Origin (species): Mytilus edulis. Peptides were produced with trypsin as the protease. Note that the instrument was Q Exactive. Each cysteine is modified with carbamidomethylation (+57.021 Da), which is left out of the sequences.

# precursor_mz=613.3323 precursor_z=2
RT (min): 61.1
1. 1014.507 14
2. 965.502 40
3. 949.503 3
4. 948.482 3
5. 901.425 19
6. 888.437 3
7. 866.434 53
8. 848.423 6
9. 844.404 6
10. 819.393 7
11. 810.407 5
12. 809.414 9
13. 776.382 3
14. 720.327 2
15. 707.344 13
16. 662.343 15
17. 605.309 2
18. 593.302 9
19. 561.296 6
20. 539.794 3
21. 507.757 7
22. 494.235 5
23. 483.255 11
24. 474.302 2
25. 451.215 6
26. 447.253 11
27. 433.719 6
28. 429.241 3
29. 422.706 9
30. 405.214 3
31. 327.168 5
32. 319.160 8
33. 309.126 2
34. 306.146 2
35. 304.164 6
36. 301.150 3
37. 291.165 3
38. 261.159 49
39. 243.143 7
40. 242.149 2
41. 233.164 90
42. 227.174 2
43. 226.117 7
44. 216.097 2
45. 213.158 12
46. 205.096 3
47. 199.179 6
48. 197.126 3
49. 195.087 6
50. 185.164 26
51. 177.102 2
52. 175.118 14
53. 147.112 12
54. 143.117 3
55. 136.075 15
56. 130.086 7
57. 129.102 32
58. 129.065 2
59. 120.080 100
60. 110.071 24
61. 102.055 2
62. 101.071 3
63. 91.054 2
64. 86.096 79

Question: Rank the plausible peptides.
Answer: FLVGFTNKGDK (prob. 99%)

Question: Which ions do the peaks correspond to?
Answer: 147.11 -> y1 | 319.16 -> y3 | 447.25 -> y4 | 561.30 -> y5 | 662.34 -> y6 | 809.41 -> y7 | 405.21 -> y7²⁺ | 866.43 -> y8 | 433.72 -> y8²⁺ | 965.50 -> y9 | 483.26 -> y9²⁺ | 539.79 -> y10²⁺ | 261.16 -> b2 | 129.10 -> y1-H2O | 130.09 -> y1-NH3 | 301.15 -> y3-H2O | 429.24 -> y4-H2O | 848.42 -> y8-H2O | 948.48 -> y9-NH3 | 233.16 -> a2 | 177.10 -> int(GF-CO) | 185.16 -> int(LV-CO) | 205.10 -> int(GF) | 213.16 -> int(LV) | 216.10 -> int(TN) | 243.14 -> int(NK) | 304.16 -> int(VGF) | 306.15 -> int(GFT) | 86.10 -> imm L/I | 120.08 -> imm F

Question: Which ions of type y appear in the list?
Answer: y1, y3, y4, y5, y6, y7, y8, y9 and y10.